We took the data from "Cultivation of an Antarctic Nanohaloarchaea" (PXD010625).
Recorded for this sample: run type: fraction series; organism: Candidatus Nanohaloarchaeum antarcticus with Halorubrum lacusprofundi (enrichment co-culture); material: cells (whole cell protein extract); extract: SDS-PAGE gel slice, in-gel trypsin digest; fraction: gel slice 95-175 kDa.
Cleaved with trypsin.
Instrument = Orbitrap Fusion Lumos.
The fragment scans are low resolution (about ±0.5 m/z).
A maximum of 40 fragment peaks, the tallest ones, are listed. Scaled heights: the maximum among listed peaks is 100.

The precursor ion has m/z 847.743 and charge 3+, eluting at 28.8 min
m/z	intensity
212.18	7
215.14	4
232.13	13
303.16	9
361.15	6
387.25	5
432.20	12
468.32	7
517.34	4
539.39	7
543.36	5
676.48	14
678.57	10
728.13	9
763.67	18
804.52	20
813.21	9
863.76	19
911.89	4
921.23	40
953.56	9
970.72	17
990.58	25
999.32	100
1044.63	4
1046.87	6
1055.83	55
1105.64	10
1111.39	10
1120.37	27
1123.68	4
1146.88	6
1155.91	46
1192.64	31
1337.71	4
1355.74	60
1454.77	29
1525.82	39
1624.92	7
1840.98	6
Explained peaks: 215.14 [b(2)-NH3], 232.13 [b(2)], 303.16 [b(3)], 432.20 [b(4)], 468.32 [y(4)], 517.34 [a(5)], 539.39 [y(5)], 676.48 [y(6)], 678.57 [y(12)++], 728.13 [y(13)++], 763.67 [y(14)++], 804.52 [y(7)], 813.21 [y(15)++], 863.76 [y(16)++], 911.89 [y(17)-H2O++], 921.23 [y(17)++], 970.72 [y(18)++], 990.58 [y(9)], 999.32 [y(19)++], 1055.83 [y(20)++], 1105.64 [y(10)], 1111.39 [y(21)-H2O++], 1120.37 [y(21)++], 1146.88 [y(22)-H2O++], 1155.91 [y(22)++], 1192.64 [y(11)], 1337.71 [y(12)-H2O], 1355.74 [y(12)], 1454.77 [y(13)], 1525.82 [y(14)], 1624.92 [y(15)], 1840.98 [y(17)]
Assignment: AC[Carbamidomethyl]AELGVDTVAVYSDADKHAGHVR
Conf.: 0.99
Mods: carbamidomethylation on C2 | Elemental formula: C107H169N33O37S | Monoisotopic mass: 2540.2078 Da | Explained intensity: 93% | Bonds covered: 18 of 23 | Measured neutral mass: 2540.207 Da | Order not fixed by the main ion series: A1-C2, A16-D17, G21-R24